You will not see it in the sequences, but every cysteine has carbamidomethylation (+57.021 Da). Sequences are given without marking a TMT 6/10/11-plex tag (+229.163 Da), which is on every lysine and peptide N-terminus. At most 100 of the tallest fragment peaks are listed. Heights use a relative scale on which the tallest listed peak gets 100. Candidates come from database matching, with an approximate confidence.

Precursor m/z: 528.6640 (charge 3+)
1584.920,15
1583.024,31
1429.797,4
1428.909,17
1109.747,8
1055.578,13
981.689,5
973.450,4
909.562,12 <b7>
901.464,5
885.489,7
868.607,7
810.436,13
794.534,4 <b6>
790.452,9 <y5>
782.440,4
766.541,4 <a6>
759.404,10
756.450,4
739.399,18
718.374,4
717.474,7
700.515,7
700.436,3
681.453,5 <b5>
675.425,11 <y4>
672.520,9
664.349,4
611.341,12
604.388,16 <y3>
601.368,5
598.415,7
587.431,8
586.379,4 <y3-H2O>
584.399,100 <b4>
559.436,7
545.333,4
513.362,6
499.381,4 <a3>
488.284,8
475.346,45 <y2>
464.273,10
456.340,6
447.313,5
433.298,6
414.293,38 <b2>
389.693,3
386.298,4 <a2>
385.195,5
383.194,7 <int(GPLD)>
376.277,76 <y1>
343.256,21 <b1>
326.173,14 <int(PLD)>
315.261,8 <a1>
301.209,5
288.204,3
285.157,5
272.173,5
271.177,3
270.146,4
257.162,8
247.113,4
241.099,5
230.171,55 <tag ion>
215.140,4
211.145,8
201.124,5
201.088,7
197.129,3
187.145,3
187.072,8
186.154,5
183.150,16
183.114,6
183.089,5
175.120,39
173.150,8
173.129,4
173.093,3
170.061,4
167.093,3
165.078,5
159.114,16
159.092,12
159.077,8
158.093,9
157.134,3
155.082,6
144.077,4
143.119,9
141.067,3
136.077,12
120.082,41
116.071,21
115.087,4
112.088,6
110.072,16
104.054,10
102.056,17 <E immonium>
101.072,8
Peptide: LALGPLDAEVK, high, 99%
Modified residues: only the fixed ones | Elemental formula: C67[13C]8H128N14[15N]2O20 | Matched intensity: 41%

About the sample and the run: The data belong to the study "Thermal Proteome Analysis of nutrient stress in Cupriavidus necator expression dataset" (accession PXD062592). The sample derives from Cupriavidus necator H16. Enzyme used for proteolysis: trypsin. The peptides were measured on Q Exactive. Fragment m/z values are singly charged equivalents where a charge could be assigned, and as recorded otherwise.